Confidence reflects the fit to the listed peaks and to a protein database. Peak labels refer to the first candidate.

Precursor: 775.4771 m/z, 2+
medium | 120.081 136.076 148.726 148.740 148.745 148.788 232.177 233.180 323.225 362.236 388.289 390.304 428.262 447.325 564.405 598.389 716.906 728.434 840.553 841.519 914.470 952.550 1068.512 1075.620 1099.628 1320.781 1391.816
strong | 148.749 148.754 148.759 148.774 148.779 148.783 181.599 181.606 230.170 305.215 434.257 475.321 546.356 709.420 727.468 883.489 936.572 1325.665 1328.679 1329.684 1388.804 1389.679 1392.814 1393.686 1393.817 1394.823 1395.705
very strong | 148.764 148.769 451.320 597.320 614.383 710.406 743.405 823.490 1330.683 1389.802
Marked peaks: 451.32 y1, 614.38 y2, 727.47 y3, 840.55 y4, 434.26 b1, 597.32 b2, 710.41 b3, 823.49 b4, 936.57 b5, 1099.63 b6, 136.08 imm(Y), 305.22 whole tag
What it could be:
1) [+304.2071]-EYILLYK[+304.2071] (0.99)
Mods: a TMTpro tag on the N-terminus and a TMTpro tag on K7; Chemical formula: C63[13C]14H122N10[15N]4O18; Mass error: -1.0 ppm; Cleavages seen: 6 of 6; Protein: Mammalian ependymin-related protein 1 (Epdr1, Q99M71); Position in protein: 93-99; Species: Mus musculus; Measured neutral mass: 1548.940 Da

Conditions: The sample analysed here came from Mus musculus. Protease used: trypsin. Spectra from Orbitrap Eclipse, fragmentation method HCD.